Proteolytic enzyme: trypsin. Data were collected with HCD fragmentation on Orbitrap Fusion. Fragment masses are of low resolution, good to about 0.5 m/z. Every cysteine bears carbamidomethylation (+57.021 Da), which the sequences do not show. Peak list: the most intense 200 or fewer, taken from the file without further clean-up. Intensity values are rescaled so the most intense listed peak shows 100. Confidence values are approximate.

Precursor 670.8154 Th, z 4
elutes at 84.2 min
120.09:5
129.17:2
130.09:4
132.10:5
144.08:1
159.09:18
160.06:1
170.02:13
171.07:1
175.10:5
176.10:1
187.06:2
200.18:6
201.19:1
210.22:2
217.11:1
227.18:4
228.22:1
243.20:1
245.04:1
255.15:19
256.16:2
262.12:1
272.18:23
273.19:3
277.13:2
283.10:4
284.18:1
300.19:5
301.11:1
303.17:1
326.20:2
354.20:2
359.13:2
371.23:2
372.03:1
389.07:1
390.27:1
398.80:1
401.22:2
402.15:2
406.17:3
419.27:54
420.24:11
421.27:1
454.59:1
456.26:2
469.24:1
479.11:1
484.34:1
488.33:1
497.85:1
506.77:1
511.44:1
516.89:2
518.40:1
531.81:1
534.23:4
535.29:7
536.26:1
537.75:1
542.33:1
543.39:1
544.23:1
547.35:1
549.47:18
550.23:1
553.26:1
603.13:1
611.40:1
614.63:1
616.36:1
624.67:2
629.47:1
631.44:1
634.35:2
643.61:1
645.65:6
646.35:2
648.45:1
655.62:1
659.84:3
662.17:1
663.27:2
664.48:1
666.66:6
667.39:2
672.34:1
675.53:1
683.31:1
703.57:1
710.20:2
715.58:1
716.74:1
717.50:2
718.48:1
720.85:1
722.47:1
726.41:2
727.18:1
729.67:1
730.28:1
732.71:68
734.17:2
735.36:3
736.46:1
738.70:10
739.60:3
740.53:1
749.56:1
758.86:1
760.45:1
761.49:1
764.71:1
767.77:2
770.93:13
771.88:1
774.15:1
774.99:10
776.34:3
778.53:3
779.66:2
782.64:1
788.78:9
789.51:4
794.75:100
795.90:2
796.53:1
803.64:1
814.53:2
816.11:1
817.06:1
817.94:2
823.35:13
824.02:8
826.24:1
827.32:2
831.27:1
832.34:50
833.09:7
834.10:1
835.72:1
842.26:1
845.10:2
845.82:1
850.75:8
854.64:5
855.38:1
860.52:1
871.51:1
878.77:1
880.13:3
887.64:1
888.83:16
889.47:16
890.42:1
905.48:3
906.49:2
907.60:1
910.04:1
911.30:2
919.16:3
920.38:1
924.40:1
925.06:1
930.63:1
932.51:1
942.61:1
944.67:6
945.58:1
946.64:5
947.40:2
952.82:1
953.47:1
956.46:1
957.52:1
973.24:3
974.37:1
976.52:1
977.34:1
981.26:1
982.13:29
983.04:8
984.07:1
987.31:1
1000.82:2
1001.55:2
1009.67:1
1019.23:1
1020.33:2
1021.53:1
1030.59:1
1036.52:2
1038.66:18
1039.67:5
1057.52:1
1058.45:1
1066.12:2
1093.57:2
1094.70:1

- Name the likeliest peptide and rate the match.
  WLADSRDEMTGERLDELEDPFR
Confidence: 99%

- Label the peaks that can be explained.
  120.09 F immonium, 159.09 W immonium, 175.10 y1, 272.18 a2, 300.19 b2, 371.23 b3, 419.27 y3, 420.24 y3 M+1, 534.23 y4, 732.71 y18^3, 738.70 y12^2, 770.93 y19^3, 776.34 y6, 788.78 y13^2, 794.75 y20^3, 832.34 y21^3, 854.64 y14^2, 888.83 b15^2, 905.48 y7, 906.49 y7 M+1, 919.16 y15^2

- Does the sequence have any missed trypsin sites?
  2, after R6 and R13.

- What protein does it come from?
  Succinate dehydrogenase iron-sulfur subunit (HKX05_14785, A0A147IQR1, Sphingomonas sanguinis), residues 202 to 223; number of other genes with the same peptide: 1.